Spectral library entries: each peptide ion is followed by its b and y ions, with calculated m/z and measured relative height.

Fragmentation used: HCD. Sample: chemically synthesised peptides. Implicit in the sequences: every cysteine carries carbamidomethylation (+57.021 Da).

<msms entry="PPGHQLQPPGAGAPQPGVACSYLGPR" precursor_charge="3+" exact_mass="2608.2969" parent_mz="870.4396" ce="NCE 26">
<m_z>329.19 428.23 505.26 540.78 569.29 588.80 604.81 653.34 692.37 701.35 717.37 736.87 758.39 765.38 794.40 843.94 852.40 923.44 926.46 1009.52 1022.51 1079.53 1080.56 1137.58 1176.58 1208.62 1304.64 1401.69 1433.73</m_z>
<I>2 2 5 8 27 80 28 6 3 49 13 2 48 2 8 3 15 23 29 2 3 7 8 6 100 79 5 28 17</I>
<ann>"y3" "b8^2" "b10^2" "b11^2" "b12^2" "y11^2" "b13^2" "b14^2" "y6" "y13^2" "b15^2" "y14^2" "b7" "y15^2" "b17^2" "b18^2" "y7" "y8" "y19^2" "b10" "y9" "y10" "b11" "b12" "y11" "b13" "y12" "y13" "b15"</ann>
</msms>

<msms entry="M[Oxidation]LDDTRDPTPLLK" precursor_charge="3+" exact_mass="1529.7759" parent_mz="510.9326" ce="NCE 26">
<m_z>147.11 235.67 260.20 261.13 334.72 376.15 432.18 470.33 491.18 520.81 531.23 571.38 578.32 579.76 635.84 668.43 692.38 783.46 1061.46</m_z>
<I>12 4 7 9 1 3 3 17 12 93 2 2 18 2 100 13 32 2 2</I>
<ann>"y1" "y4^2" "y2" "b2" "y6^2" "b3" "b7^2" "y4" "b4" "y9^2" "b9^2" "y5" "y10^2" "b10^2" "y11^2" "y6" "y12^2" "y7" "b9"</ann>
</msms>

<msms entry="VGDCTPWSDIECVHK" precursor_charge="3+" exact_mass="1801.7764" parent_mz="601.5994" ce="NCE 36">
<m_z>147.11 157.10 272.12 284.17 383.24 393.20 432.15 533.20 543.27 630.26 635.80 672.31 686.32 785.40 900.42 987.46 1018.39 1173.54 1270.59</m_z>
<I>44 32 26 92 20 7 8 17 55 11 38 64 8 42 50 100 6 28 61</I>
<ann>"y1" "b2" "b3" "y2" "y3" "y6^2" "b4" "b5" "y4" "b6" "y10^2" "y5" "y11^2" "y6" "y7" "y8" "b9" "y9" "y10"</ann>
</msms>

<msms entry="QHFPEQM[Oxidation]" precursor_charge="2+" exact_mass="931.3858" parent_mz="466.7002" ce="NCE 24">
<m_z>166.05 266.12 294.11 384.18 413.19 520.21 639.29 667.28 767.35</m_z>
<I>100 18 22 19 44 18 28 9 70</I>
<ann>"y1" "b2" "y2" "b6^2" "b3" "y4" "b5" "y5" "b6"</ann>
</msms>

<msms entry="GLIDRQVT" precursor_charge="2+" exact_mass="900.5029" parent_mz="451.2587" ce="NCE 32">
<m_z>120.07 171.11 219.13 252.15 399.22 503.29 555.32 618.32 683.38 731.40 782.45</m_z>
<I>23 20 5 2 2 19 13 85 33 100 13</I>
<ann>"y1" "b2" "y2" "y4^2" "b4" "y4" "b5" "y5" "b6" "y6" "b7"</ann>
</msms>

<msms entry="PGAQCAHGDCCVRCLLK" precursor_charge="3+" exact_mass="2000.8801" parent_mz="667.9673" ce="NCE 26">
<m_z>147.11 155.08 226.12 260.20 354.18 361.66 514.21 554.77 640.80 709.33 722.30 744.85 815.31 824.86 871.85 888.89 924.41 928.39 952.92</m_z>
<I>55 18 26 14 20 9 8 38 35 48 17 30 11 70 53 33 33 98 100</I>
<ann>"y1" "b2" "b3" "y2" "b4" "b7^2" "b5" "y8^2" "y10^2" "y11^2" "b7" "y12^2" "b14^2" "y13^2" "b15^2" "y14^2" "y15^2" "b16^2" "y16^2"</ann>
</msms>

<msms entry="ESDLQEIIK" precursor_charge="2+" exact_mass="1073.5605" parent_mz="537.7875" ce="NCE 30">
<m_z>147.11 217.08 260.20 332.11 372.24 373.28 429.75 502.32 573.25 630.38 702.29 743.47 858.49 928.46 945.53</m_z>
<I>84 10 51 11 9 23 3 64 2 100 3 33 43 2 24</I>
<ann>"y1" "b2" "y2" "b3" "y6^2" "y3" "y7^2" "y4" "b5" "y5" "b6" "y6" "y7" "b8" "y8"</ann>
</msms>

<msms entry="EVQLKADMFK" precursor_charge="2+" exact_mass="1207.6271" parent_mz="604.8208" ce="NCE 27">
<m_z>147.11 229.12 294.18 357.18 370.19 425.22 426.74 458.23 470.26 490.77 540.30 598.36 611.29 669.39 739.38 784.42 852.46 915.46 980.52 1062.53</m_z>
<I>79 30 40 68 2 64 3 2 14 81 55 4 90 6 100 40 94 17 66 17</I>
<ann>"y1" "b2" "y2" "b3" "y6^2" "y3" "y7^2" "b8^2" "b4" "y8^2" "y9^2" "b5" "y5" "b6" "y6" "b7" "y7" "b8" "y8" "b9"</ann>
</msms>

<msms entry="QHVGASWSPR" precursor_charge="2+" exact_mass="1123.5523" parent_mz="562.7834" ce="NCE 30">
<m_z>175.12 266.12 272.17 359.20 365.19 498.75 632.32 703.35 760.37 859.44</m_z>
<I>4 18 7 7 15 15 27 14 100 86</I>
<ann>"y1" "b2" "y2" "y3" "b3" "y9^2" "y5" "y6" "y7" "y8"</ann>
</msms>

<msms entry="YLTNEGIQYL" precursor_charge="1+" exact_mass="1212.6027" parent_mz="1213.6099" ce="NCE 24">
<m_z>277.15 295.17 378.20 423.22 492.25 536.31 621.29 678.31 722.37 791.39 836.41 919.45 937.46 1050.55 1082.52</m_z>
<I>2 2 2 17 3 3 38 33 19 83 21 94 33 2 100</I>
<ann>"b2" "y2" "b3" "y3" "b4" "y4" "b5" "b6" "y6" "b7" "y7" "b8" "y8" "y9" "b9"</ann>
</msms>

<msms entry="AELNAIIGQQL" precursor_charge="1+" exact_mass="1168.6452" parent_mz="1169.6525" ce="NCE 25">
<m_z>201.09 260.16 314.17 388.22 428.21 445.24 499.25 558.32 612.34 671.41 725.42 742.45 782.44 856.49 910.50 969.57 1038.56</m_z>
<I>1 9 2 5 12 7 51 67 100 19 61 8 14 5 26 3 28</I>
<ann>"b2" "y2" "b3" "y3" "b4" "y4" "b5" "y5" "b6" "y6" "b7" "y7" "b8" "y8" "b9" "y9" "b10"</ann>
</msms>

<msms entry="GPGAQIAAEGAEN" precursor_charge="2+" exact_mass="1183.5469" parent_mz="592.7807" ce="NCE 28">
<m_z>133.06 212.10 262.10 283.14 333.14 390.16 411.20 519.20 524.28 590.24 595.32 661.28 666.36 774.36 795.40 852.42 923.46 1052.50</m_z>
<I>100 3 23 5 4 10 11 11 21 11 15 8 14 3 19 25 28 32</I>
<ann>"y1" "b3" "y2" "b4" "y3" "y4" "b5" "y5" "b6" "y6" "b7" "y7" "b8" "y8" "b9" "b10" "b11" "b12"</ann>
</msms>

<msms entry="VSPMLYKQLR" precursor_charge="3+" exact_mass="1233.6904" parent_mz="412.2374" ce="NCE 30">
<m_z>175.12 187.11 272.68 288.20 354.21 410.76 416.26 476.28 524.80 544.36 568.32 707.42 820.50 951.54</m_z>
<I>18 32 1 11 8 23 28 42 88 45 48 100 96 48</I>
<ann>"y1" "b2" "y4^2" "y2" "y5^2" "y6^2" "y3" "y7^2" "y8^2" "y4" "y9^2" "y5" "y6" "y7"</ann>
</msms>

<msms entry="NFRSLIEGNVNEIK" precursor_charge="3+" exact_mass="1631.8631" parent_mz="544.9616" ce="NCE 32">
<m_z>147.11 253.13 260.20 262.12 309.67 366.21 389.24 418.22 430.73 503.28 505.25 565.80 602.35 618.34 622.82 686.38 716.39 731.42 759.92 773.42 860.46 902.46 917.48 1015.54 1031.53</m_z>
<I>21 1 12 1 5 1 6 4 2 30 13 2 16 100 1 8 14 39 4 44 9 35 6 3 6</I>
<ann>"y1" "b4^2" "y2" "b2" "b5^2" "b6^2" "y3" "b3" "b7^2" "y4" "b4" "b10^2" "y5" "b5" "b11^2" "y12^2" "y6" "b6" "y13^2" "y7" "b7" "y8" "b8" "y9" "b9"</ann>
</msms>